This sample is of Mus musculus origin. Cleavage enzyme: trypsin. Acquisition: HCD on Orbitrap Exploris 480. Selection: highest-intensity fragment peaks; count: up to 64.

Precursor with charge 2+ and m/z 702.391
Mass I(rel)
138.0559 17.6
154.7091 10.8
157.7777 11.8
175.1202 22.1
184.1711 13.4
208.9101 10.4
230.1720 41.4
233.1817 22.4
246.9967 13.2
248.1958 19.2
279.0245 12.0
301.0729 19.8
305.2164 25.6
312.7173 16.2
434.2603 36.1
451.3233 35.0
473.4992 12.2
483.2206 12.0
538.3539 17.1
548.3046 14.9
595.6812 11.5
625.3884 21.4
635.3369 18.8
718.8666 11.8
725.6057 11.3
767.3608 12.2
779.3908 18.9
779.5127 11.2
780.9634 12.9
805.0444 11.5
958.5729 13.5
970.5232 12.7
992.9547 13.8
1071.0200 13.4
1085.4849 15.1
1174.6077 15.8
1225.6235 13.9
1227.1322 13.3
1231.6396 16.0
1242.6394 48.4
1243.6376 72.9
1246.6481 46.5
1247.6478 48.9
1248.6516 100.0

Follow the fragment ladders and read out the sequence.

Neutral mass 1402.767 Da (precursor m/z 702.391, 2+).

y ladder (C-terminus first), start = water + proton (19.018):
y1 451.3233: +432.3055 = K(+304.21)
y2 538.3539: +87.0306 = S
y3 625.3884: +87.0345 = S
y 970.5232: +345.1348 = a gap, not read here
Subtract the last y ion from the whole peptide (MH+): 433.25 = E with the terminal +304.21

b series from the N-terminal end, starting value H+ (1.007):
b1 434.2603: +433.2530 = E with the terminal +304.21
b2 548.3046: +114.0443 = N
b3 635.3369: +87.0323 = S
b5 779.3908: +144.0539 = a gap that could be G + S
End of the b ladder to MH+ - H2O: 606.37 = a gap, not read here

Reading, N- to C-terminus: [TMTpro]-ENS(144.0539 Da)SSK[TMTpro] (unresolved stretches are given as masses).

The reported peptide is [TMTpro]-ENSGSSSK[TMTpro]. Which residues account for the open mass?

The gap of 144.0539 is GS, calculated 144.053.
Whole peptide: calculated 1402.755 Da, measured 1402.767.

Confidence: 99%
Explained peaks: 305.2164 = whole tag | 434.2603 = b1 | 451.3233 = y1 | 538.3539 = y2 | 548.3046 = b2 | 625.3884 = y3 | 635.3369 = b3 | 779.3908 = b5 | 970.5232 = y7